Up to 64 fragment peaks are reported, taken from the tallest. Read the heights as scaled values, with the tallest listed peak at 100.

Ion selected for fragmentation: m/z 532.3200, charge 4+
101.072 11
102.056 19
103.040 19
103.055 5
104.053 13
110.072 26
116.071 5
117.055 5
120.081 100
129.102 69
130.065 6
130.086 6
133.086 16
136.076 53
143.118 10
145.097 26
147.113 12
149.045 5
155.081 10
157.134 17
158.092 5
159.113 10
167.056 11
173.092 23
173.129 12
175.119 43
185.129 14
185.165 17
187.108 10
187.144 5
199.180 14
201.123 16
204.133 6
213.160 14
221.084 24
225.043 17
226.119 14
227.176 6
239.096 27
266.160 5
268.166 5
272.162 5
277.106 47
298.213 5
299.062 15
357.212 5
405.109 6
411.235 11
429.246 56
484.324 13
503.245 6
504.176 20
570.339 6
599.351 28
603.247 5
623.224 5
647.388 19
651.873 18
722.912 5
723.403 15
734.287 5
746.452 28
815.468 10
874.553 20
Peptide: TAVLLALAAYGAHKVYPLVR
ID confidence: 99%
Chemical formula: C101H164N26O24
Monoisotopic mass: 2125.2412 Da
Precursor mass error: +4.6 ppm
Matched intensity: 28%
Bond coverage: 10 of 19
Protein match: ATP-binding cassette sub-family D member 1 (ABCD1, P33897)
Protein positions: 18-37
Protein's organism: Homo sapiens
Observed mass: 2125.251 Da
Order not shown by the fragments: T1-A2, L4-L7, G11-H13, P17-V19
Ions assigned: 110.072 -> immonium H, 136.076 -> immonium Y, 145.097 -> a2, 155.081 -> b2-H2O, 158.092 -> y1-NH3, 173.092 -> b2, 175.119 -> y1, 272.162 -> b3, 298.213 -> internal LLA, 484.324 -> y4, 570.339 -> y10++, 647.388 -> y5, 651.873 -> y11++, 722.912 -> y13++, 746.452 -> y6, 874.553 -> y7

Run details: Taxon: Homo sapiens. Conditions of this sample: material: fibroblast cells; treatment: interleukin 1-beta; extract: nuclear protein fraction; method: data-dependent LC-MS/MS, Q Exactive, label-free. The protein sample was treated with trypsin for digestion. Precursor fragmentation: HCD.